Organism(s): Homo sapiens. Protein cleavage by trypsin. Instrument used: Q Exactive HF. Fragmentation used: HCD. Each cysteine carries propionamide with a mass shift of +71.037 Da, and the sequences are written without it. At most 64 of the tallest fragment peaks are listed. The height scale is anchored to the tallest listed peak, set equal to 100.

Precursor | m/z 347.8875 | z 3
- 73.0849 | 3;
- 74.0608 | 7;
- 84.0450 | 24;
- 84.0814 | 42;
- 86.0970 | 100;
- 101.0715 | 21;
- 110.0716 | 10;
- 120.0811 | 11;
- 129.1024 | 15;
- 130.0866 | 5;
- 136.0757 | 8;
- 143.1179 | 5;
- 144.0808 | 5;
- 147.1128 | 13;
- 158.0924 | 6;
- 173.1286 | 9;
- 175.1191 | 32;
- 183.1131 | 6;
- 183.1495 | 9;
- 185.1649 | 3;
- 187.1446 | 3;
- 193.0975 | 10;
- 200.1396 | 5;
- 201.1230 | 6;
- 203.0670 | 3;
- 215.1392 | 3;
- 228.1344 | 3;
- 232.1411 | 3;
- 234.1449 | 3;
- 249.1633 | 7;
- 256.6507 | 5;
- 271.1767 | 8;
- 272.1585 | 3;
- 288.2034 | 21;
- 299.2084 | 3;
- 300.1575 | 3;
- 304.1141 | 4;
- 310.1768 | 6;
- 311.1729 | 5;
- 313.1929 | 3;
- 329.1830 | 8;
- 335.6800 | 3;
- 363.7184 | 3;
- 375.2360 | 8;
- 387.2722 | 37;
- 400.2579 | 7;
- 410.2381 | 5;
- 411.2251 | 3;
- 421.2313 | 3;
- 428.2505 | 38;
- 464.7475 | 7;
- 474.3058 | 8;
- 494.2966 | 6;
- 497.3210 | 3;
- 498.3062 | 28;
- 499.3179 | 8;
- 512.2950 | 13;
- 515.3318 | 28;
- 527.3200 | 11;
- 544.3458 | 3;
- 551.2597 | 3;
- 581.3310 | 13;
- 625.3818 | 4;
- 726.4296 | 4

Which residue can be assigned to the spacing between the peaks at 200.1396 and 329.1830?
The peaks are 129.0434 apart, matching glutamate (E) with residue mass 129.0426.

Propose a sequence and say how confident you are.
KAEVVQVIR (confident)

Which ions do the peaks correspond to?
84.0450 = Imm-E-H2O | 84.0814 = Imm-K-NH3 | 86.0970 = Imm-L/I | 101.0715 = Imm-Q | 158.0924 = y1-NH3 | 175.1191 = y1 | 183.1131 = b2-NH3 | 200.1396 = b2 | 228.1344 = VQ internal | 271.1767 = y2-NH3 | 288.2034 = y2 | 300.1575 = AEV internal | 311.1729 = b3-H2O | 329.1830 = b3 | 387.2722 = y3 | 400.2579 = a4 | 410.2381 = b4-H2O | 411.2251 = b4-NH3 | 428.2505 = b4 | 497.3210 = y4-H2O | 498.3062 = y4-NH3 | 515.3318 = y4 | 527.3200 = b5

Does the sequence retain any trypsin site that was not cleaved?
Count: 1. Location: after K1.

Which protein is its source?
Coiled-coil domain-containing protein 86 (CCDC86, Q9H6F5), residues 315 to 323.

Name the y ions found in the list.
y1, y2, y3 and y4.

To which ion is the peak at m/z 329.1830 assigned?
That's b3 at m/z 329.1830, in other words the first 3 residues (KAE), charge 1+.